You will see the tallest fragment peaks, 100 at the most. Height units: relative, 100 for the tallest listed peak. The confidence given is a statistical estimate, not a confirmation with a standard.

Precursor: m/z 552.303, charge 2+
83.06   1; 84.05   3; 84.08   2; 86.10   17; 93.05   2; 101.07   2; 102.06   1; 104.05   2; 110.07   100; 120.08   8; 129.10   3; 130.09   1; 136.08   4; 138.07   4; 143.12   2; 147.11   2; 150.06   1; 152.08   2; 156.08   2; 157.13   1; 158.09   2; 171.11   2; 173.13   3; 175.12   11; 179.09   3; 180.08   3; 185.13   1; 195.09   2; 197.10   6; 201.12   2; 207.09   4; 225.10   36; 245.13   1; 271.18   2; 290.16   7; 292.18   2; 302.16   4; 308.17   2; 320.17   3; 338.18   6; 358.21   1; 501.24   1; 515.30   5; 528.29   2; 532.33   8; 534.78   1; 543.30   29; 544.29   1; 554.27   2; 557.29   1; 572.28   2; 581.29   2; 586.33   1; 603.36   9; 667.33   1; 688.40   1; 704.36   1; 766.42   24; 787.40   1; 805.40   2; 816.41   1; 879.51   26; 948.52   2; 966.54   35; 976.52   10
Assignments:
175.12 y1
532.33 y4
603.36 y5
766.42 y6
879.51 y7
966.54 y8
225.10 b2
338.18 b3
501.24 b4
572.28 b5
816.41 b7
158.09 y1-NH3
271.18 y2-NH3
515.30 y4-NH3
586.33 y5-NH3
948.52 y8-H2O
207.09 b2-H2O
320.17 b3-H2O
554.27 b5-H2O
197.10 a2
544.29 a5
543.30 prec-H2O++
173.13 int. SI-CO
201.12 int. SI
245.13 int. PF
358.21 int. PFL
86.10 L/I immonium
110.07 H immonium
120.08 F immonium
136.08 Y immonium
Hits:
1. HSIYAPFLR: almost certain, 99%
Modifications: none | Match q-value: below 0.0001 | Measured neutral mass: 1102.591 Da

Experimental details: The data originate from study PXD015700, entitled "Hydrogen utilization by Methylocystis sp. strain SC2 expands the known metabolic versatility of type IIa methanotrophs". Species of origin: Methylocystis hydrogenophila. Sample details: strain: SC2; material: cells. The peptides come from proteins digested with trypsin. Instrument: Q Exactive.